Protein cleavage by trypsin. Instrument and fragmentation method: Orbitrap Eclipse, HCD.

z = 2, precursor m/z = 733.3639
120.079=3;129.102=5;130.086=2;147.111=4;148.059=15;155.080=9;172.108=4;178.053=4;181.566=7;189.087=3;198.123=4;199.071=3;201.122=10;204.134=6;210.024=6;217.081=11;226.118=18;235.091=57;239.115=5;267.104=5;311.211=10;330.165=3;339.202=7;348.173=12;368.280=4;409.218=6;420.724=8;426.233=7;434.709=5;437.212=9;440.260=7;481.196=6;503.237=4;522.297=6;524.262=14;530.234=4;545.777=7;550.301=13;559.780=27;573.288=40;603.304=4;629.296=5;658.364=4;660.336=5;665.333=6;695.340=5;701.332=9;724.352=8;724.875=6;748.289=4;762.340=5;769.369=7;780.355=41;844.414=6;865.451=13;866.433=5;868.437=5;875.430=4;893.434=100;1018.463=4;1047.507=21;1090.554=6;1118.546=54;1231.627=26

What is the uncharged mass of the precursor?
1464.713 Da, calculated as (m/z − 1.00728) × 2.

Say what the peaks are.
148.06: y1
155.08: int. PG
201.12: int. LS
217.08: y2-H2O
226.12: int. PGA
235.09: y2
330.17: y3-H2O
339.20: int. LPGA
348.17: y3
409.22: a4
426.23: int. PGALS
437.21: b4
524.26: b10++
550.30: b5
559.78: b11++
573.29: y6
665.33: b6
724.35: precursor-H2O++
762.34: b7-H2O
780.36: b7
875.43: b8-H2O
893.43: b8
1047.51: b10
1090.55: a11
1118.55: b11
1231.63: b12

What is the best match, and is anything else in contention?
AVEHLDDLPGALSE
Conf.: 99%

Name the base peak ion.
m/z 893.434 is identified as b8, representing the first 8 residues (AVEHLDDL), charge 1+.

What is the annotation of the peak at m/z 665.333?
At m/z 665.333: b6, corresponding to the first 6 residues (AVEHLD), charge 1+.

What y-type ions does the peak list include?
y1, y2, y3 and y6.